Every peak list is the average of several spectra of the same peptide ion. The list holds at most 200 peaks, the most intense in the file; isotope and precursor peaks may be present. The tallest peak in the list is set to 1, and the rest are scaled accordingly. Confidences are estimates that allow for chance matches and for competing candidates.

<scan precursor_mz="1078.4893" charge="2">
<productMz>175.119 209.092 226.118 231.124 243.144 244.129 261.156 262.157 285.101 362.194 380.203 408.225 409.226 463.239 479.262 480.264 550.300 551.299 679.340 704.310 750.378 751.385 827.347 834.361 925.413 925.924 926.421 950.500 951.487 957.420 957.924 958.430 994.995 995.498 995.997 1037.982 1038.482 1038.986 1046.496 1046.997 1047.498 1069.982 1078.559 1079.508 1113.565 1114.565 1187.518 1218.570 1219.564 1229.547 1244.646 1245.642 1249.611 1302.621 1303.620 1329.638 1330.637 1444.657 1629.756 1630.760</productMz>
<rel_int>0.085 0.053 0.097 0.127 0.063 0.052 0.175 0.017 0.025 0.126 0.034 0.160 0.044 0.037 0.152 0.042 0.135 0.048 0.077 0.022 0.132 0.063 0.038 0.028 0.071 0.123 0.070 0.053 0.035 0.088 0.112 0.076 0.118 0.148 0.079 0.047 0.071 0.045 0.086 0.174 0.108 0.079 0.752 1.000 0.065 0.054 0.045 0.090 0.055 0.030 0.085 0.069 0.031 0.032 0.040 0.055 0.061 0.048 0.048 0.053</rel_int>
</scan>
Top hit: NKHM[Oxidation]NADTDYSIAEAAFNK - 0.99
Modifications: oxidation on M4; Calculated mass: 2154.9640 Da; Bond coverage: 13 of 18; Source protein: Maltose/maltodextrin-binding periplasmic protein (malE, P0AEX9); Position in protein: 227-245; Organism: Escherichia coli; Stretches of unproven order: N1-K2, N5-A6, T8-D9, S11-I12, N18-K19
Fragment ions:
y2+: 261.156
precursor-CH4SO++ M+1: 1046.997
y3+: 408.225
y4+: 479.262
y5+: 550.300
y7+: 750.378
b3-H2O+: 362.194
y17-CH4SO++ M+1: 925.924
y17++ M+1: 957.924
precursor-CH4SO++ M+2: 1047.498
b2-NH3+: 226.118
y17++: 957.420
precursor-CH4SO++: 1046.496
precursor-NH3++: 1069.982
y6+: 679.340
y17++ M+2: 958.430
y17-CH4SO++: 925.413
y17-CH4SO++ M+2: 926.421
y10+: 1113.565
y7+ M+1: 751.385
b2+: 243.144
y12+ M+1: 1330.637
y12+: 1329.638
y10+ M+1: 1114.565
y9+: 950.500
y15+ M+1: 1630.760
y2-NH3+: 244.129
y13+: 1444.657
y5+ M+1: 551.299
y15+: 1629.756
y3+ M+1: 409.226
y4+ M+1: 480.264
b7+: 827.347
b4-CH4SO+: 463.239
b3+: 380.203
internal-HM[Oxidation]: 285.101
y2+ M+1: 262.157

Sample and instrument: The sample under study is from Escherichia coli. Peptides were fragmented with HCD.